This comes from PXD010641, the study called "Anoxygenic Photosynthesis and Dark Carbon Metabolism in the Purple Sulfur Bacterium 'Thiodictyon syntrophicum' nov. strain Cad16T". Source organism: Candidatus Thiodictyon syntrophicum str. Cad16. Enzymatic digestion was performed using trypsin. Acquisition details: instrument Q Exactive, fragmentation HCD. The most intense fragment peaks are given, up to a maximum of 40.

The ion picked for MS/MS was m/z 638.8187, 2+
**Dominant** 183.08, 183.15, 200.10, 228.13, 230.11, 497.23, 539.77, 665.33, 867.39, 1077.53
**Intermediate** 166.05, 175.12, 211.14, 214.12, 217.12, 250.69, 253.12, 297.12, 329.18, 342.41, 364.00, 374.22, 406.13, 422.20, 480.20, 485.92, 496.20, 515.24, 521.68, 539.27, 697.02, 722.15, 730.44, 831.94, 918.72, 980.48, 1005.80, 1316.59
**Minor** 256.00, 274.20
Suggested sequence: AQPISDYQAQR (confidence 0.99)
Modifications: none
Formula: C54H85N17O19
Error: +1.6 ppm
Share of listed intensity explained: 52%
Precursor neutral mass: 1275.623 Da
Order not shown by the fragments: A1-Q2, S5-D6, Y7-Q8, A9-Q10
Explained peaks:
175.12 y1
183.08 b2-NH3
183.15 PI-CO internal
200.10 b2
211.14 PI internal
374.22 y3
539.27 y9^2
665.33 y5
867.39 y7
980.48 y8
1077.53 y9